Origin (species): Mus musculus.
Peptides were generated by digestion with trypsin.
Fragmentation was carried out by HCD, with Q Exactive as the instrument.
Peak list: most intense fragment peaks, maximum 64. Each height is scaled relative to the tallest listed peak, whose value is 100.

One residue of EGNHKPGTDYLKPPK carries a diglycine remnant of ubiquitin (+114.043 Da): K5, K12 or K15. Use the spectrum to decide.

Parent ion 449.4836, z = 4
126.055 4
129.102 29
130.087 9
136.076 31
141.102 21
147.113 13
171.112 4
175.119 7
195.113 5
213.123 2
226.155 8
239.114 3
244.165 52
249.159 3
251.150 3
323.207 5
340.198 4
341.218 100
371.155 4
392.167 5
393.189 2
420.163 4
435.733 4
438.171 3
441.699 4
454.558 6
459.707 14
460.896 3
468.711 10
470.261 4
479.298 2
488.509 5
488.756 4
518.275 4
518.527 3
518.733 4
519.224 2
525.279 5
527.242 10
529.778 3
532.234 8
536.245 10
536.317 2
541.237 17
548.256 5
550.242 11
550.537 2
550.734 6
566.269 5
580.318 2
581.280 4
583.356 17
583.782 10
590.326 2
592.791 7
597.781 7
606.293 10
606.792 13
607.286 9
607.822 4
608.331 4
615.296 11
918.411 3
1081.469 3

Evidence: y(1) at 147.113, y(2) at 244.165 and y(3) at 341.218. Fits K12. Does not fit K15. The assignment to K12 agrees with b(9)++ at 468.711, b(10)++ at 550.242 and y(4) at 583.356, while the assignment to K5 does not. The location is K12: EGNHKPGTDYLK(gg)PPK.

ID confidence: secure
Peak identities:
341.218  y(3)
244.165  y(2)
136.076  immonium Y
129.102  y(1)-H2O
541.237  b(10)-H2O++
583.356  y(4)
459.707  b(9)-H2O++
147.113  y(1)
550.242  b(10)++
468.711  b(9)++
130.087  y(1)-NH3
226.155  y(2)-H2O
597.781  b(11)-H2O++
548.256  b(5)-H2O
323.207  y(3)-H2O
195.113  PP internal
566.269  b(5)
340.198  K(gg)P internal
171.112  y(3)++
420.163  b(4)-H2O
371.155  PGTD internal
1081.469  b(10)-H2O
918.411  b(9)-H2O
438.171  b(4)
529.778  y(8)-NH3++